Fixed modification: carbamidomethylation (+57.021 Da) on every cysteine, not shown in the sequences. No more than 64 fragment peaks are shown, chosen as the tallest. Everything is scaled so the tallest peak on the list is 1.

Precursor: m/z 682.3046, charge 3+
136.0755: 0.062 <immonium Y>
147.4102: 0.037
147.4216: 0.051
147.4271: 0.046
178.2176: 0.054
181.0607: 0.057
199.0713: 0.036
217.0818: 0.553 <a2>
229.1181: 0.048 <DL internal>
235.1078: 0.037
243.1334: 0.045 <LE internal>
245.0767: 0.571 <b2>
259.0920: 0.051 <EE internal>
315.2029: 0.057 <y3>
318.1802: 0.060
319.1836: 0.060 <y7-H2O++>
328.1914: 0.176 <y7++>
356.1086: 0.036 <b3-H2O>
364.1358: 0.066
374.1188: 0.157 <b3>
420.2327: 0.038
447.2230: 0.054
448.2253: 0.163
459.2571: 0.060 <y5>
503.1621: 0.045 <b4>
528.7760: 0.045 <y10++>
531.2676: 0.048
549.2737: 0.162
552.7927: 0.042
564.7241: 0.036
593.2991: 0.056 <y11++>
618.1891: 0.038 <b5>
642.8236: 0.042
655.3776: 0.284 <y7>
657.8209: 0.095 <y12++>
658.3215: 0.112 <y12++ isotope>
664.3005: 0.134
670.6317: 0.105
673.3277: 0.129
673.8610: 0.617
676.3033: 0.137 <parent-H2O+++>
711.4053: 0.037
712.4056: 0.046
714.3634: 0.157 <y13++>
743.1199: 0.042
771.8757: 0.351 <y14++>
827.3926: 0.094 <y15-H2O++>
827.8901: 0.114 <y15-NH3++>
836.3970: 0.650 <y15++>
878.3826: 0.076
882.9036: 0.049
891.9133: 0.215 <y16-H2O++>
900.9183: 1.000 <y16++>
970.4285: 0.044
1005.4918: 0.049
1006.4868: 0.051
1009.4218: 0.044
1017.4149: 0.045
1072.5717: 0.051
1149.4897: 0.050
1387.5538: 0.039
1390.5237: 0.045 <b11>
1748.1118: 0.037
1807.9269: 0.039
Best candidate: DEEEDLEEHYTPVGSPAK
Certainty: firm, 99%
PTMs: none | Calculated mass: 2043.8909 Da | Mass error: +0.5 ppm | Explained intensity: 66% | Bond coverage: 10 of 17 | Order not fixed by the main ion series: D1-E2, H9-T11, P12-V13, G14-S15, P16-K18

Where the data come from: Experimental condition: run type: standard. Spectra were acquired by HCD fragmentation. Material: synthetic peptides.